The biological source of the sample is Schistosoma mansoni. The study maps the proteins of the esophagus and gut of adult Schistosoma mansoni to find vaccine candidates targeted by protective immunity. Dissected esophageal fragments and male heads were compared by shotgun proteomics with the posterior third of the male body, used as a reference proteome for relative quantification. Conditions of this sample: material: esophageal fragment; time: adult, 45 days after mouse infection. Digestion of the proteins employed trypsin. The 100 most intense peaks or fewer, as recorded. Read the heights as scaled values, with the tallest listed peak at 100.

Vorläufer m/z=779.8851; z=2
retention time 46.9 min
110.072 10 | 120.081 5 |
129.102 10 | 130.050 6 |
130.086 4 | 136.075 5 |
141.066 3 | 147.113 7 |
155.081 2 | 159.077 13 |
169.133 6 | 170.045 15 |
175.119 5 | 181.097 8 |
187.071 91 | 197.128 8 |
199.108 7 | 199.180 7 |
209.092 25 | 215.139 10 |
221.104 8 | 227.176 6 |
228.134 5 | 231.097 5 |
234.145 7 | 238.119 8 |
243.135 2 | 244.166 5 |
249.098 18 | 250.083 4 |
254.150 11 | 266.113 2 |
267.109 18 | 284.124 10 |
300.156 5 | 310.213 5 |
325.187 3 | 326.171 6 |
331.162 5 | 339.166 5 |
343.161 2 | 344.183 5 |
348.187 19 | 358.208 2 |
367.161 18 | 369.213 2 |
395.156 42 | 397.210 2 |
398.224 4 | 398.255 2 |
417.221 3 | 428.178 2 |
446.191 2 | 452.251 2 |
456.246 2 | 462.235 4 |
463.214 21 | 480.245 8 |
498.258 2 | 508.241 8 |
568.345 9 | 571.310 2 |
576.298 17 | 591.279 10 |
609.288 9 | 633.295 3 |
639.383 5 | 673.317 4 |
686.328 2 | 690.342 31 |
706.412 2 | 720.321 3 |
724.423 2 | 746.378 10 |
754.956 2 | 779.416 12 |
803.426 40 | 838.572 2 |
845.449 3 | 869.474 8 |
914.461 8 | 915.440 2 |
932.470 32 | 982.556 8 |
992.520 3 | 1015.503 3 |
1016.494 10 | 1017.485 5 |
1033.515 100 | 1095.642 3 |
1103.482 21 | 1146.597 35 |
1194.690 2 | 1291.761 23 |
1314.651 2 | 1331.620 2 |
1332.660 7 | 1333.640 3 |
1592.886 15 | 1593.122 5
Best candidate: EPGEITELNLDNSK
Chance of being right: 99%
Mods: none
Calculated mass: 1557.7522 Da
Mass error: +2.2 ppm
Explained intensity: 63%
Backbone bonds with an ion: 12 of 13
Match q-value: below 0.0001
Peaks accounted for: 129.102 y1-H2O; 130.086 y1-NH3; 147.113 y1; 155.081 PG internal; 159.077 GE-CO internal; 187.071 GE internal; 197.128 IT-H2O internal; 199.108 a2; 209.092 b2-H2O; 215.139 IT internal; 228.134 LN internal; 231.097 TE internal; 234.145 y2; 243.135 EI internal; 266.113 b3-H2O; 284.124 b3; 300.156 GEI internal; 326.171 EIT-H2O internal; 331.162 y3-NH3; 343.161 NLD internal; 344.183 EIT internal; 348.187 y3; 395.156 b4-H2O; 397.210 PGEI internal; 446.191 y4-NH3; 456.246 LNLD internal; 463.214 y4; 498.258 PGEIT internal; 508.241 b5-H2O; 576.298 y5; 609.288 b6-H2O; 673.317 y6-NH3; 690.342 y6; 803.426 y7; 914.461 y8-H2O; 915.440 y8-NH3; 932.470 y8; 1015.503 y9-H2O; 1016.494 y9-NH3; 1033.515 y9; 1146.597 y10; 1314.651 y12-H2O; 1332.660 y12